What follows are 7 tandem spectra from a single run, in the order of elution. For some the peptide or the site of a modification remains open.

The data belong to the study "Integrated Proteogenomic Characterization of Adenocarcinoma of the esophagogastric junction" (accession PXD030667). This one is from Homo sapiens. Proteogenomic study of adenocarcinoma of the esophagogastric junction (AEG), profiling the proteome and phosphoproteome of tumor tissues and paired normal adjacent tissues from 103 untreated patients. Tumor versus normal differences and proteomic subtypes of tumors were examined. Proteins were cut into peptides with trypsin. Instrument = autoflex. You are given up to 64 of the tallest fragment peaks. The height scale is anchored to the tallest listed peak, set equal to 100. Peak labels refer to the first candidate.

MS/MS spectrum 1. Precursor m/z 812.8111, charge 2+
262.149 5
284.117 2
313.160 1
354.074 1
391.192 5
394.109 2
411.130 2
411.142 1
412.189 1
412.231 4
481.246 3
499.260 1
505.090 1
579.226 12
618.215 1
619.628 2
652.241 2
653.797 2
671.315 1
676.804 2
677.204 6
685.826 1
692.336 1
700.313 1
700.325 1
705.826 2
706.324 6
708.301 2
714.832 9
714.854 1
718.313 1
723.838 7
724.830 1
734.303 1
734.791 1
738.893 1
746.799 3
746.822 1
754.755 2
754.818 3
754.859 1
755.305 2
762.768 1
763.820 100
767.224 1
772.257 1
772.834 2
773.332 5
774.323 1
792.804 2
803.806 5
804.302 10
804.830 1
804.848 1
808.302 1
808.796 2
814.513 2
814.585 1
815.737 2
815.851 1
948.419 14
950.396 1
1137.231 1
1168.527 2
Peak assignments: 262.149: y2+ | 313.160: b3-H3PO4+ | 391.192: y3+ | 394.109: b3-NH3+ | 411.142: b3+ | 412.231: b4-H3PO4+ | 579.226: b5-H3PO4+ | 677.204: b5+ | 763.820: p-H3PO4++ | 803.806: p-H2O++ | 804.302: p-NH3++ | 948.419: y8+
Best match: SRS(ph)VS(ph)PC(cam)SNVESR
Confidence: 0.50
Runners-up: S(ph)RSVS(ph)PC(cam)SNVESR (0.40)
Too few site-determining ions to place the modification firmly.
Protein: Serine/arginine repetitive matrix protein 2 (SRRM2, Q9UQ35)
Location: 950-962

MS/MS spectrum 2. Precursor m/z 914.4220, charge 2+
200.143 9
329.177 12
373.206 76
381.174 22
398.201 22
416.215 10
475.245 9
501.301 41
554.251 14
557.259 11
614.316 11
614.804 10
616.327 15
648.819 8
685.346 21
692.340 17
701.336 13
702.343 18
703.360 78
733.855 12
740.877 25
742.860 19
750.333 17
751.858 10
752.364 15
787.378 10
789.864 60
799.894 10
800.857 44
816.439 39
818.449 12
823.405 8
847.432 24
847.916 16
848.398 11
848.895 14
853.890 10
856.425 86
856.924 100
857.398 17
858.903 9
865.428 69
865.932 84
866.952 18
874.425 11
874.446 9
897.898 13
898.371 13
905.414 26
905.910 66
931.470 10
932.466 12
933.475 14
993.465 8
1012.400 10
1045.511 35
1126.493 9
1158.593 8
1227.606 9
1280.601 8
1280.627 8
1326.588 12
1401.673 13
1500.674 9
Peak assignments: 329.177: b3+ | 373.206: y3+ | 398.201: b4-H2O+ | 416.215: b4+ | 501.301: y4+ | 614.316: y11-H3PO4++ | 616.327: y5+ | 685.346: b7-H3PO4+ | 703.360: y6+ | 750.333: y13++ | 800.857: y14++ | 816.439: y7+ | 848.398: y15-H2O++ | 848.895: y15-H2O++ M+1 | 857.398: y15++ | 865.428: p-H3PO4++ | 865.932: p-H3PO4++ M+1 | 905.414: p-H2O++ | 905.910: p-NH3++ | 931.470: y8+ | 932.466: y8+ M+1 | 1012.400: b9+ | 1045.511: y9+ | 1158.593: y10+ | 1227.606: y11-H3PO4+ | 1401.673: y13-H3PO4+
Best match: NLTSSS(ph)LNDISDKPEK
Confidence: 0.85
Runners-up: NLTSS(ph)SLNDISDKPEK (0.10)
Too few site-determining ions to place the modification firmly.
Cleavages seen: 12 of 15
Protein: Electrogenic sodium bicarbonate cotransporter 1 (SLC4A4, Q9Y6R1)
Location: 252-267

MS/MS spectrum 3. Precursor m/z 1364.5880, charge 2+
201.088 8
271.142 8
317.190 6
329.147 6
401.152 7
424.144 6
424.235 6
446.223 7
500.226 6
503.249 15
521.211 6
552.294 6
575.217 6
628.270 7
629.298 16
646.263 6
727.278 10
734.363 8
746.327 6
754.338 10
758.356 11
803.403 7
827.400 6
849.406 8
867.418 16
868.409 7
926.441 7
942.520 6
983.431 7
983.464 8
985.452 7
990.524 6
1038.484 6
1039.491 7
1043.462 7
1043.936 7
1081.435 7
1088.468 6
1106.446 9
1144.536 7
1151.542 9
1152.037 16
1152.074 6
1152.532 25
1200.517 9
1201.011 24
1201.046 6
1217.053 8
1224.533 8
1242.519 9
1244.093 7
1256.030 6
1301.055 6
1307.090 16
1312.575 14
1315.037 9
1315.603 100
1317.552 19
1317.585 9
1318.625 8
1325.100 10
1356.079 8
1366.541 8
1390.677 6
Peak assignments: 201.088: internal AE | 317.190: y3+ | 329.147: b4+ | 503.249: y5+ | 629.298: y7-H3PO4+ | 727.278: y7+ | 754.338: b8+ | 758.356: y8-H3PO4+ | 849.406: b9-H2O+ | 867.418: b9+ | 926.441: y10-H3PO4+ | 983.464: y11-H3PO4+ | 1038.484: y21-H3PO4++ | 1043.462: y20-NH3++ | 1081.435: y11+ | 1151.542: y23-H3PO4++ | 1152.037: y23-H3PO4++ M+1 | 1152.532: y23-H3PO4++ M+2 | 1200.517: y23++ | 1201.011: y23++ M+1 | 1256.030: y24-H2O++ | 1312.575: y14-H3PO4+ | 1315.603: p-H3PO4++ | 1318.625: b13+ | 1356.079: p-NH3++
Best match: GAAEPEAQLSNHLAEEGPAEGS(ph)GEAAR
Confidence: 0.90
Runners-up: -
Cleavages seen: 8 of 26
Protein: Chloride intracellular channel protein 6 (CLIC6, Q96NY7)
Location: 405-431

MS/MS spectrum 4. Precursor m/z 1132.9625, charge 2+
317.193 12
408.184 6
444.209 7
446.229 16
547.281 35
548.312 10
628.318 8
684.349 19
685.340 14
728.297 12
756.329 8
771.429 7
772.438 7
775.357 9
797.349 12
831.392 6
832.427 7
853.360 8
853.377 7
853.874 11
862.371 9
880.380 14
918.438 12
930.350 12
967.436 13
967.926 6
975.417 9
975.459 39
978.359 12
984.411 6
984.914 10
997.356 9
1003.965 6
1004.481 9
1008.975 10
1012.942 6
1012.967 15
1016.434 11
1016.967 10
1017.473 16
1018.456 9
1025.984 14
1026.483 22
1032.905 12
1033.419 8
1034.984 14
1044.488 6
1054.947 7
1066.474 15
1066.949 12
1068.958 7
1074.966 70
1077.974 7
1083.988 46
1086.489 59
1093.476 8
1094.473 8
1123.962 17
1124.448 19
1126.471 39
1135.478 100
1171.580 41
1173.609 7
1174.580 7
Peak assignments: 317.193: y3+ | 444.209: b5+ | 446.229: y4+ | 547.281: y5+ | 684.349: y6+ | 775.357: y15-H2O++ | 862.371: y17-H3PO4++ | 918.438: y8+ | 975.459: y9+ | 1032.905: y20++ | 1083.988: p-H3PO4++ | 1123.962: p-H2O++ | 1124.448: p-NH3++ | 1171.580: y11+
Best match: SLGGES(ph)SGGTT(ph)PVGSFHTEAAR
Confidence: 0.35
Runners-up: SLGGESS(ph)GGTT(ph)PVGSFHTEAAR (0.25); SLGGESSGGT(ph)T(ph)PVGSFHTEAAR (0.20); SLGGES(ph)S(ph)GGTTPVGSFHTEAAR (0.05); anything else (0.15)
Too few site-determining ions to place the modification firmly.
Protein: Rho guanine nucleotide exchange factor 11 (ARHGEF11, O15085)
Location: 1452-1473

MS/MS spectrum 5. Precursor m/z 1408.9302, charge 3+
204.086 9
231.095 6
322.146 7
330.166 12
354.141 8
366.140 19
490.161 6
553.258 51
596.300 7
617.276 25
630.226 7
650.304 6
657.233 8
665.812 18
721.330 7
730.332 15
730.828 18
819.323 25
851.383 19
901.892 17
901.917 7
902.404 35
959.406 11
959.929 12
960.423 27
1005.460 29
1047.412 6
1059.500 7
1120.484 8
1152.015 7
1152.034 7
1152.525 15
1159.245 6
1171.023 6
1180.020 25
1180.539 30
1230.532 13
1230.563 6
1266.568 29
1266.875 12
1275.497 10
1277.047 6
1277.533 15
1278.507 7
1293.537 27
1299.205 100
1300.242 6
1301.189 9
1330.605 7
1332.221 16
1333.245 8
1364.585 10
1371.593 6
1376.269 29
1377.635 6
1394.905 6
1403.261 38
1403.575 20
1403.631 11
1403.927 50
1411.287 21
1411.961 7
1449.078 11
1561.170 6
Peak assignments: 231.095: b2+ | 330.166: b3+ | 553.258: b6-H3PO4+ | 617.276: y5+ | 650.304: b7-H3PO4+ | 665.812: y11++ | 721.330: y12-H2O++ | 730.332: y12++ | 730.828: y12++ M+1 | 819.323: b8+ | 851.383: y14++ | 901.917: y15++ | 959.406: y16++ | 1005.460: y8+ | 1059.500: y18++ | 1120.484: y9+ | 1171.023: y21-H2O++ | 1180.020: y21++ | 1230.563: y22++ | 1299.205: y36+++ | 1330.605: y11+ | 1332.221: y37+++ | 1376.269: p-H3PO4+++ | 1403.261: p-NH3+++
Best match: TEVPGS(ph)PAGTEGNC(cam)QEATGPSTVDTQNEPLDMKEPDEEK
Confidence: 0.85
Runners-up: anything else (0.15)
Cleavages seen: 14 of 38
Protein: Leucine-rich repeat flightless-interacting protein 1 (LRRFIP1, Q32MZ4)
Location: 516-554

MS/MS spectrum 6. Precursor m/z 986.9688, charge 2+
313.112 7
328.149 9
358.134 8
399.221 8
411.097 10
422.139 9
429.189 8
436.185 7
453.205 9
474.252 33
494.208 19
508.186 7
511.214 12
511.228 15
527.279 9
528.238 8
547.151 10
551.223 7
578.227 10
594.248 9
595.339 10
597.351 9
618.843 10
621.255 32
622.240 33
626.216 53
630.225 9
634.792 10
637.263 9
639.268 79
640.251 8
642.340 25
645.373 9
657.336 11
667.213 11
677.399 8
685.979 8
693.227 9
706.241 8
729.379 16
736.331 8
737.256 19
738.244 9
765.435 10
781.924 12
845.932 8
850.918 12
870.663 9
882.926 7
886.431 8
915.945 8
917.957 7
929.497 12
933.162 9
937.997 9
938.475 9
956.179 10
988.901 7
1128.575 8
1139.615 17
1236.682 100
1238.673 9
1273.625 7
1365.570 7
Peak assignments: 313.112: b4-H3PO4+ | 328.149: internal PET | 411.097: b4+ | 474.252: y4+ | 511.214: b6-H3PO4+ | 527.279: y5-H2O+ | 618.843: y12++ | 639.268: b7-H3PO4+ | 642.340: y6+ | 729.379: y7+ | 736.331: b8-H3PO4+ | 737.256: b7+ | 781.924: y15++ | 929.497: y9+ | 937.997: p-H3PO4++ | 1139.615: y11+ | 1236.682: y12+
Best match: ADS(ph)GPTQPPLSLSPAPETK
Confidence: 0.85
Runners-up: anything else (0.15)
Cleavages seen: 7 of 18
Protein: Protein transport protein Sec16A (SEC16A, O15027)
Location: 2071-2089

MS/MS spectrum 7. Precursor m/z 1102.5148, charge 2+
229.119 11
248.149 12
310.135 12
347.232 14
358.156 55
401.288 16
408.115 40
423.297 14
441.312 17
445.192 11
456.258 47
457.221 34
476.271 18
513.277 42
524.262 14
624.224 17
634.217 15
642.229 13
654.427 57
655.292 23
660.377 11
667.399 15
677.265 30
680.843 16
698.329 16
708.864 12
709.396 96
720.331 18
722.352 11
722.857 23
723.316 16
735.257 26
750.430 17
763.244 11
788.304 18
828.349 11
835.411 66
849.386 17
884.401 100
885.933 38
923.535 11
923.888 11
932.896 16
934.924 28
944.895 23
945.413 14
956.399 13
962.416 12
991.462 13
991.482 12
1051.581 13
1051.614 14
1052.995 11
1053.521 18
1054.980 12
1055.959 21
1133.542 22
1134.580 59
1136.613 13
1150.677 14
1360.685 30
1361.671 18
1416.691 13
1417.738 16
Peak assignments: 401.288: y3+ | 642.229: b7-H2O+ | 654.427: y6+ | 708.864: y13++ | 788.304: b8+ | 923.535: y9-H3PO4+ | 956.399: b10+ | 1051.581: y10-H3PO4+ | 1053.521: p-H3PO4++
Best match: EEAEGSGQPAVQEAS(ph)PGVLLR
Confidence: 0.90
Runners-up: -
Cleavages seen: 4 of 20
Protein: Kelch domain-containing protein 7A (KLHDC7A, Q5VTJ3)
Location: 58-78